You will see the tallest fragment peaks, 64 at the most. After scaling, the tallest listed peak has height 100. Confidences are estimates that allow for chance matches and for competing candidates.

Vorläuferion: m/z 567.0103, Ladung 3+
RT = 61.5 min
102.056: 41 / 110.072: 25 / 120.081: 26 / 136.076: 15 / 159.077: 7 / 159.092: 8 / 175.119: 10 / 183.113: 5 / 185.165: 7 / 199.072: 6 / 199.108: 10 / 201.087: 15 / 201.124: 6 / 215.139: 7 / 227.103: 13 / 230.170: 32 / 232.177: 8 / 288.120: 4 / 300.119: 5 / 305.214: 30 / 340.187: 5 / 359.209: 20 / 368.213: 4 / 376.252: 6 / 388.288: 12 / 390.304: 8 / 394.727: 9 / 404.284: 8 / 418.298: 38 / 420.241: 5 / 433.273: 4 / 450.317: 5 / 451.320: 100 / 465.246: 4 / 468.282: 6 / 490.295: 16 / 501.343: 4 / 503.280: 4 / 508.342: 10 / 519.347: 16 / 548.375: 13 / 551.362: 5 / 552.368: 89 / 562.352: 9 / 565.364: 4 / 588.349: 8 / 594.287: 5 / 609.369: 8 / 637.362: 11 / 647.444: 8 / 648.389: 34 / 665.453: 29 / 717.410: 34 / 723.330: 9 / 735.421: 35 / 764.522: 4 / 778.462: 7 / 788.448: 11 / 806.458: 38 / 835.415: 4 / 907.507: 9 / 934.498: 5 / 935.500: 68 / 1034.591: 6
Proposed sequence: [TMTpro]-LTESAEVLTK[TMTpro]
Est. probability: 99%
Calculated monoisotopic mass: 1698.0060 Da | Backbone bonds with an ion: 9 of 9
Fragment assignments:
102.056	Imm-E
159.077	int SA
201.087	int AE
215.139	int LT
288.120	int ESA
305.214	tag ion
390.304	a1
418.298	b1
451.320	y1
519.347	b2
552.368	y2
647.444	y3-H2O
648.389	b3
665.453	y3
717.410	b4-H2O
735.421	b4
764.522	y4
778.462	a5
788.448	b5-H2O
806.458	b5
907.507	a6
935.500	b6

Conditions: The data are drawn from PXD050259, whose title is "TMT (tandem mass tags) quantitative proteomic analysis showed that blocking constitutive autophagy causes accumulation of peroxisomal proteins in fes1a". The sample was prepared from Arabidopsis thaliana. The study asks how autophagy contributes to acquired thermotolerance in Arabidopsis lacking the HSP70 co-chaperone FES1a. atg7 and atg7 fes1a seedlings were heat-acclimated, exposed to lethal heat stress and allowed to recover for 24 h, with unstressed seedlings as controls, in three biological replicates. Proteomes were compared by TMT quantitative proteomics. Recorded for this sample: material: seedlings; medium: MS solid medium. The proteins were cleaved with trypsin. Tandem mass spectra were obtained on Q Exactive HF by means of HCD fragmentation.